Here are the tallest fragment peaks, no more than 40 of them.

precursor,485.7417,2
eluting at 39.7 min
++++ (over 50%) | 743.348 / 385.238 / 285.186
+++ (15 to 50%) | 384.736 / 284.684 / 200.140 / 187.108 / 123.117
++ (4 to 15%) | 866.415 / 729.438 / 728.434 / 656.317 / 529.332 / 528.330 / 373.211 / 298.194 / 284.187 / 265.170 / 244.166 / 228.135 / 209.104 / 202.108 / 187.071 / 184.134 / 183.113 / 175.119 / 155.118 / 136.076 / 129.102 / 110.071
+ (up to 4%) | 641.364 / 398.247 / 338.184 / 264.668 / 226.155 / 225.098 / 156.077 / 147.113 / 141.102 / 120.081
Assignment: NISGNFYR (confidence 95%)
Formula: C43H63N13O13
Monoisotopic mass: 969.4668 Da
Precursor mass error: +2.1 ppm
Intensity explained: 20%
Cleavages seen: 4 of 7
Neutral mass: 969.469 Da
Peptide ends: one end was not made by the enzyme
Order not fixed by the main ion series: N1-I2, G4-F6
Assigned peaks: 743.348 y6+ | 200.140 a2+ | 656.317 y5+ | 175.119 y1+ | 228.135 b2+ | 136.076 Y immonium | 120.081 F immonium | 338.184 y2+

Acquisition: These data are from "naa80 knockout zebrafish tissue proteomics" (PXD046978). Organism of origin: Danio rerio. The sample: material: gut; genotype: wild type. Digestion: trypsin. MS/MS on Orbitrap Exploris 480, fragmentation by HCD.